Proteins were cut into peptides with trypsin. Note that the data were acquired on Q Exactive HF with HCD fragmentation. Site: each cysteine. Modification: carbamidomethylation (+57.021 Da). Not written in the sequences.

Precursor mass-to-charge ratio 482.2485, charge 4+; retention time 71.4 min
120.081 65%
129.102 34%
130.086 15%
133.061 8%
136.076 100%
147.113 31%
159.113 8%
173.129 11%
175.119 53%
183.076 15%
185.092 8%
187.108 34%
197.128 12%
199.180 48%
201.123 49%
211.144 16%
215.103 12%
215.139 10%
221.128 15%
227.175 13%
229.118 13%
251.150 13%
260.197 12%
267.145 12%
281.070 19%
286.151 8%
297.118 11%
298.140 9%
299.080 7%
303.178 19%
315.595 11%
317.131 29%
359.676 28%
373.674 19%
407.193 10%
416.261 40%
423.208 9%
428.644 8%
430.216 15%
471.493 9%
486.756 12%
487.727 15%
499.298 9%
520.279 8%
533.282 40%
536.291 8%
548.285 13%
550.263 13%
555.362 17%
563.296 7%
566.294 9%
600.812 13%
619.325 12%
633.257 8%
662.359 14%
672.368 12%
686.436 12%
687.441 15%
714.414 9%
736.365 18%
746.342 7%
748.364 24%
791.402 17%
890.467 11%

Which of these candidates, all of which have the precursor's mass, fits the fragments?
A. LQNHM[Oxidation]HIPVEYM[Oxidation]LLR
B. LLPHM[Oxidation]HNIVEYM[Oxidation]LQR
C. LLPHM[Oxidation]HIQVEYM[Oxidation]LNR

Option B.

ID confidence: 99%
Interpreted peaks:
y1 +R	175.119
y2 +Q	303.178
y3 +L	416.261
y4 +M[Oxidation]	563.296
b2 +LL	227.175
b7^2	430.216
b8^2 +I	486.756
b9^2 +V	536.291
b10^2 +E	600.812
y2-NH3	286.151
y4-CH4SO	499.298
y5-CH4SO	662.359
y6-CH4SO	791.402
y7-CH4SO	890.467
a2	199.180
internal PHM[Oxidation]HN	633.257
internal PHM[Oxidation]HNI	746.342
imm. Y	136.076